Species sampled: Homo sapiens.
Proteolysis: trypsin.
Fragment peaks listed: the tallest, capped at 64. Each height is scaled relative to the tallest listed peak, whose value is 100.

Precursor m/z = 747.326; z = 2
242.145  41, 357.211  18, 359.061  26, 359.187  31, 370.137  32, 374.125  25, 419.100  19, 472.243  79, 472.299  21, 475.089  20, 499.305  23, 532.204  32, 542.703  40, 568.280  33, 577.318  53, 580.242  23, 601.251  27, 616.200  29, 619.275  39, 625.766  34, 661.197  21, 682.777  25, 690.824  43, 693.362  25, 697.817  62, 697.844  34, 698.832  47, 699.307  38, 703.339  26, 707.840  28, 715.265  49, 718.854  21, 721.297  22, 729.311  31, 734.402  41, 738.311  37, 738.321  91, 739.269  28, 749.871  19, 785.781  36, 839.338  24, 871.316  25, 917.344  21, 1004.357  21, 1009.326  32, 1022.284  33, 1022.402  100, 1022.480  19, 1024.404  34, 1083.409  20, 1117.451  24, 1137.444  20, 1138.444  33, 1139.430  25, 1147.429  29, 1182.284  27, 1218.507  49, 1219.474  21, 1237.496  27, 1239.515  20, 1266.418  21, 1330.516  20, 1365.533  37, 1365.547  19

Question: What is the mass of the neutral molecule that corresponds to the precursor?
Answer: The m/z less the proton mass (1.00728), all multiplied by 2, is 1492.637 Da.

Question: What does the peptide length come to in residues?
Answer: The peptide is 12 residues long.

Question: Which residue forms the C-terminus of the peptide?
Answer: Lysine (K).

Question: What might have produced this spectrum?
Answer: KEVDY[Phospho]SDSLTEK 99%

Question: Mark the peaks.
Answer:
m/z 1022.40: y8
m/z 738.32: precursor-18(2+)
m/z 472.24: b4
m/z 577.32: y5
m/z 715.27: b5
m/z 1218.51: b10
m/z 359.19: y3-18
m/z 1117.45: b9
m/z 917.34: b7
m/z 1004.36: b8
m/z 1219.47: y10-17
m/z 1137.44: y9
m/z 1330.52: b11-17
m/z 1365.55: y11
m/z 357.21: b3

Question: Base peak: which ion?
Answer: The identity of the m/z 1022.402 peak is y8: the last 8 residues (YSDSLTEK), charge 1+.

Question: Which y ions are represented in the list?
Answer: y5, y8, y9 and y11.

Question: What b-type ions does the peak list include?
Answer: b3, b4, b5, b7, b8, b9 and b10.

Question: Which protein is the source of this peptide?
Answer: SWI/SNF-related matrix-associated actin-dependent regulator of chromatin subfamily A member 4 (SMARCA4, P51532), residues 1375 to 1386.